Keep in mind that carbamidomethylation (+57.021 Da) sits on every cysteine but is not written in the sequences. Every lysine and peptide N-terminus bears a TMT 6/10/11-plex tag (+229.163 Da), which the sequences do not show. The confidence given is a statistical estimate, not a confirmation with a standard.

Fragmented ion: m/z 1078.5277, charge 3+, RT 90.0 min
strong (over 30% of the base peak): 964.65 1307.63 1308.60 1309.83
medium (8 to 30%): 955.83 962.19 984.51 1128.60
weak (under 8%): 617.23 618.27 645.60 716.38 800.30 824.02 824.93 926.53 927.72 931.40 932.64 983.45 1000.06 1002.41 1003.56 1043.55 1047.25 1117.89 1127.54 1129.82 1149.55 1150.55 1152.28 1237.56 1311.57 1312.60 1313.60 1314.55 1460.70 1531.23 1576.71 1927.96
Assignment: QLGCGWAM[Oxidation]SAPGNAQFGQGSGPIVLDDVR (0.90)
Modifications: oxidation on M8; Molecular formula: C136[13C]4H218N39[15N]O44S2; Calculated mass: 3232.5597 Da; Bonds covered: 11 of 28; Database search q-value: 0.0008; Protein's organism: Homo sapiens; Observed mass: 3232.561 Da; Order not fixed by the main ion series: Q1-W6, S9-A10, P11-A14, Q15-F16, G17-Q18, G19-S20, P22-I23, L25-R29
What each peak is:
ion	m/z
y5	617.23
y6	716.38
b14^2	824.02
y8	926.53
b6	931.40
y19-NH3^2	955.83
y9	983.45
b7-H2O	984.51
b7	1002.41
y11	1127.54
b8	1149.55
y23^2	1152.28
y12-H2O	1237.56
b10	1307.63
y13	1312.60
y13 iso1	1313.60

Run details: Derived from Homo sapiens. Exploratory study of the host proteome in bronchoalveolar lavage fluid supernatant from tuberculosis patients, comparing active pretreatment TB cases with clinically cured patients at the end of standard 6-month therapy (one of whom later relapsed). All ten patient samples were multiplexed in a single TMT 10-plex set and fractionated into 10 fractions before LC-MS. The peptides result from digestion with trypsin. Note that the data were acquired on Orbitrap Fusion Lumos with CID fragmentation. Expect fragment mass errors of up to 0.5 m/z.